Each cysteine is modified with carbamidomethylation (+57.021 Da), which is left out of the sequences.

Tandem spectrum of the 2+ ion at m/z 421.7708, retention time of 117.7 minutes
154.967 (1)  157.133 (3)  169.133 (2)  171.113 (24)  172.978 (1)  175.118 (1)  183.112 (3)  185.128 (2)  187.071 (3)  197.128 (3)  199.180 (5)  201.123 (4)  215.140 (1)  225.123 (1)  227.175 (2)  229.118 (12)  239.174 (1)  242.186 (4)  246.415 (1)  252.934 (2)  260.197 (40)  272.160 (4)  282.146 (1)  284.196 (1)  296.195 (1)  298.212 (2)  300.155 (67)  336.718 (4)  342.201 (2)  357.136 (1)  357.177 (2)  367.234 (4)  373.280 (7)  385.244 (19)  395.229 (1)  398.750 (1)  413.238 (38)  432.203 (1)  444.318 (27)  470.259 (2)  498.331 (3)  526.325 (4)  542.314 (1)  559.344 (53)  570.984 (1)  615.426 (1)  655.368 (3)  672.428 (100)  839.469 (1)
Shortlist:
1. GIIDAIIK 0.99
Modified residues: none | Formula: C39H71N9O11 | Bonds covered: 5 of 7 | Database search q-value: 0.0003 | Observed mass: 841.527 Da | Residues the ladder does not order: G1-I2, I7-K8
Marked peaks:
154.967 (1)[?]  157.133 (3)[AI-CO internal]  169.133 (2)[?]  171.113 (24)[b2]  172.978 (1)[?]  175.118 (1)[?]  183.112 (3)[?]  185.128 (2)[AI internal]  187.071 (3)[DA internal]  197.128 (3)[?]  199.180 (5)[II-CO internal]  201.123 (4)[ID-CO internal]  215.140 (1)[?]  225.123 (1)[?]  227.175 (2)[II internal]  229.118 (12)[ID internal]  239.174 (1)[?]  242.186 (4)[y2-H2O]  246.415 (1)[?]  252.934 (2)[?]  260.197 (40)[y2]  272.160 (4)[?]  282.146 (1)[?]  284.196 (1)[b3]  296.195 (1)[?]  298.212 (2)[AII internal]  300.155 (67)[IDA internal]  336.718 (4)[y6^2+]  342.201 (2)[IID internal]  357.136 (1)[?]  357.177 (2)[?]  367.234 (4)[?]  373.280 (7)[y3]  385.244 (19)[?]  395.229 (1)[?]  398.750 (1)[?]  413.238 (38)[IIDA internal]  432.203 (1)[?]  444.318 (27)[y4]  470.259 (2)[b5]  498.331 (3)[?]  526.325 (4)[?]  542.314 (1)[y5-NH3]  559.344 (53)[y5]  570.984 (1)[?]  615.426 (1)[?]  655.368 (3)[?]  672.428 (100)[y6]  839.469 (1)[?]

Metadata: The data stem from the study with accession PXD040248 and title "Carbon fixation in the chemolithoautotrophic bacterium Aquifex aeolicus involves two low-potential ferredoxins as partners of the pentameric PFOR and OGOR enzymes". The sample was taken from Aquifex aeolicus. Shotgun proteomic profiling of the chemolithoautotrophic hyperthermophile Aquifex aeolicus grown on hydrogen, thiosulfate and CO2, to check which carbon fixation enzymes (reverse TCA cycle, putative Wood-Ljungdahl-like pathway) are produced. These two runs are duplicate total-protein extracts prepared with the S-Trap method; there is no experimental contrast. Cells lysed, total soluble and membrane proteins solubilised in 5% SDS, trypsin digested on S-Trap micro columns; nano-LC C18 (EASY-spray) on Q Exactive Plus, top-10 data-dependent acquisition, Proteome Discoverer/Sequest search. Conditions of this sample: strain: VF5; material: cells; medium: SME mineral medium with thiosulfate under H2/CO2; time: late exponential phase; extract: total protein extract (5% SDS), S-Trap digestion. The protease here was trypsin. Peptide fragmentation: HCD.